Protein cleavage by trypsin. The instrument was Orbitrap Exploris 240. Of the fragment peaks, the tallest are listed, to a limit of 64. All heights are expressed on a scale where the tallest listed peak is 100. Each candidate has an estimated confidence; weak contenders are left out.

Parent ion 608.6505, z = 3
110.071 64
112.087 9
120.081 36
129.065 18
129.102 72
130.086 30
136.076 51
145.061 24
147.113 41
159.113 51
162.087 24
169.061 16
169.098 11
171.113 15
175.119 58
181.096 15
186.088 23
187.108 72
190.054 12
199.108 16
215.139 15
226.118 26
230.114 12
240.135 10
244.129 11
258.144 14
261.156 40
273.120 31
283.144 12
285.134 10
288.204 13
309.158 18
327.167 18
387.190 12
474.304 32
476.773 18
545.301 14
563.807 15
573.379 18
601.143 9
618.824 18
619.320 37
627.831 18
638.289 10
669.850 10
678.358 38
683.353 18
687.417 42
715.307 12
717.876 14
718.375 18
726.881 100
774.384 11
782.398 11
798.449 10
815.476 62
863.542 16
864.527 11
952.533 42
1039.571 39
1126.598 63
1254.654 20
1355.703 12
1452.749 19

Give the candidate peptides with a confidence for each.
VSGQPTQSSHQNVSVLR
Posterior probability: 99%

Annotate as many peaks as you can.
mz,ion
175.119,y1
288.204,y2
474.304,y4
573.379,y5
687.417,y6
815.476,y7
952.533,y8
476.773,y8^2+
1039.571,y9
1126.598,y10
563.807,y10^2+
1254.654,y11
627.831,y11^2+
1355.703,y12
678.358,y12^2+
1452.749,y13
726.881,y13^2+
187.108,b2
244.129,b3
798.449,y7-NH3
618.824,y11-H2O^2+
619.320,y11-NH3^2+
669.850,y12-NH3^2+
717.876,y13-H2O^2+
718.375,y13-NH3^2+
782.398,y14-NH3^2+
169.098,b2-H2O
226.118,b3-H2O
159.113,a2
145.061,internal-SG
171.113,internal-PT-CO
181.096,internal-PT-H2O
186.088,internal-GQ
199.108,internal-PT
230.114,internal-TQ
273.120,internal-SGQ
309.158,internal-QPT-H2O
327.167,internal-QPT
638.289,internal-PTQSSH
110.071,H immonium
112.087,R-NH3 immonium

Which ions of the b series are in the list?
b2 and b3.

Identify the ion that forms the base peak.
m/z: 726.881 | Ion: y13^2+ | Description: the last 13 residues (PTQSSHQNVSVLR), charge 2+

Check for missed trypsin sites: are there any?
The peptide contains none.